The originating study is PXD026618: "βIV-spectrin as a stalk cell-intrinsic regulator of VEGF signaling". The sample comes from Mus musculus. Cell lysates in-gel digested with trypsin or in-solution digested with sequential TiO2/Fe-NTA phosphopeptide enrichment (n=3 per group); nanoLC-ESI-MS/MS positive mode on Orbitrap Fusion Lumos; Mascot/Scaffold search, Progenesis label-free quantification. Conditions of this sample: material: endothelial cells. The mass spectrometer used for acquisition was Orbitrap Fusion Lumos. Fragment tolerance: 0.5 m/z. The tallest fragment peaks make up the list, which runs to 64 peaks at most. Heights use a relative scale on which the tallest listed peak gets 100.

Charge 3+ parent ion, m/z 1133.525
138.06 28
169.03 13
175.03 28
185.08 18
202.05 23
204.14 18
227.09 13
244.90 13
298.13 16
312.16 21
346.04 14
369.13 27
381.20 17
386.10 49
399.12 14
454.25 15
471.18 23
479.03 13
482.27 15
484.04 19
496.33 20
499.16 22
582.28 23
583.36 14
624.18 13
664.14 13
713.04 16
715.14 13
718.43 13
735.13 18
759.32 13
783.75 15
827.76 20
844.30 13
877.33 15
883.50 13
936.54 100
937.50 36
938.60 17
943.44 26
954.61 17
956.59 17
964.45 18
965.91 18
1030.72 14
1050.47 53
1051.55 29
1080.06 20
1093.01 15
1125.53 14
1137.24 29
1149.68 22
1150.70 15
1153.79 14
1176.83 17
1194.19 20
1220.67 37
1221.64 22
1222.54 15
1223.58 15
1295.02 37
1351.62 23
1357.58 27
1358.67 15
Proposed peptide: SNS[Phospho]DITISDIDTEDVLDQHAVNPNTGAALHR (65%) / S[Phospho]NSDITISDIDTEDVLDQHAVNPNTGAALHR (15%) / SNSDIT[Phospho]ISDIDTEDVLDQHAVNPNTGAALHR (10%) / SNSDITIS[Phospho]DIDTEDVLDQHAVNPNTGAALHR (5%)
Same sequence; the site is what is uncertain.
Source protein: Signal-induced proliferation-associated 1-like protein 2 (Sipa1l2, Q80TE4) | Protein positions: 161-191
Ions assigned (best match): 175.03 y1; 185.08 b2-NH3 or b3²⁺; 202.05 b2; 312.16 y2; 369.13 b3; 386.10 b4-H3PO4; 484.04 b4; 496.33 y4; 499.16 b5-H3PO4; 936.54 y9; 937.50 y9+i; 964.45 y18²⁺; 1050.47 y10; 1051.55 y10+i; 1125.53 b20²⁺; 1137.24 y21²⁺; 1149.68 y11; 1150.70 y11+i; 1220.67 y12; 1221.64 y12+i; 1295.02 y24²⁺; 1351.62 y25²⁺; 1357.58 y13; 1358.67 y13+i